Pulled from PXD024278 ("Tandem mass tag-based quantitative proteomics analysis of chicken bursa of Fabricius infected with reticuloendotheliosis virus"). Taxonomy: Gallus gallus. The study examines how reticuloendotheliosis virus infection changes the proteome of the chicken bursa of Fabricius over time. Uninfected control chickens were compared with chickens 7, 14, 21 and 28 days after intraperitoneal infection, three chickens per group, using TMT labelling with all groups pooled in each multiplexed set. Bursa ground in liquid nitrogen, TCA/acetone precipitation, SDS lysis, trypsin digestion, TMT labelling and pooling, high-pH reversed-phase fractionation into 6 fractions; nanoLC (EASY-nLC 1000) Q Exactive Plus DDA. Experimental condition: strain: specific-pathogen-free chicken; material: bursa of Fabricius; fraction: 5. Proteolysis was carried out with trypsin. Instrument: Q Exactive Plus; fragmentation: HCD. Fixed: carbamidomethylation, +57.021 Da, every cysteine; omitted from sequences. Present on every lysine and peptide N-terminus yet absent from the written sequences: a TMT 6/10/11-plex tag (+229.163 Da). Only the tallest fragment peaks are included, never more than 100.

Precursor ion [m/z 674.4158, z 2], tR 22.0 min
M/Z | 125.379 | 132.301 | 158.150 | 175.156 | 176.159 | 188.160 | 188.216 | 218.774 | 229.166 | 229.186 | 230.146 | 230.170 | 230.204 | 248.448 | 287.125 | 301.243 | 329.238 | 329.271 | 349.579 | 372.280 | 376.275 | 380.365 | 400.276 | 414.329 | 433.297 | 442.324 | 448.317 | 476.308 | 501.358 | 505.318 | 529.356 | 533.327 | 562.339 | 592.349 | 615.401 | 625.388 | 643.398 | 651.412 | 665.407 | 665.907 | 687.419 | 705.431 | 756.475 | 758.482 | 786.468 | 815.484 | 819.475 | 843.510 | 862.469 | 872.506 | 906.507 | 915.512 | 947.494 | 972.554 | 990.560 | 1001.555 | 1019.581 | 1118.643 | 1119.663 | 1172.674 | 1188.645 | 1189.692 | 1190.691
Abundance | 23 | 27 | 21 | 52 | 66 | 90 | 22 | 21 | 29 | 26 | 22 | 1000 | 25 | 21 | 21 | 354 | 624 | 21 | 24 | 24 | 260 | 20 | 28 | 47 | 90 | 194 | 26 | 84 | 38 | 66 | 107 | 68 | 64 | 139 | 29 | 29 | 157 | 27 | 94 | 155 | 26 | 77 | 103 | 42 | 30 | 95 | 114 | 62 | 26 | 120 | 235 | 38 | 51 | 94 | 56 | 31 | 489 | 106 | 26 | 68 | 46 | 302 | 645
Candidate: VLSNLSEK
Confidence: confident, 99%
Modifications: only the fixed ones
Precursor error: -0.3 ppm
Matched intensity: 63%
Bond coverage: 7 of 7
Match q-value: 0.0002
Stretches of unproven order: none
Annotated peaks:
- y1, 376.275
- y2, 505.318
- y3, 592.349
- y4, 705.431
- y5, 819.475
- y6, 906.507
- y7, 1019.581
- b1, 329.238
- b2, 442.324
- b3, 529.356
- b4, 643.398
- b5, 756.475
- b6, 843.510
- b7, 972.554
- y4-H2O, 687.419
- b4-H2O, 625.388
- a1, 301.243
- a2, 414.329
- a3, 501.358
- a4, 615.401
- prec-H2O²⁺, 665.407
- prec-NH3²⁺, 665.907
- cleaved tag, 230.170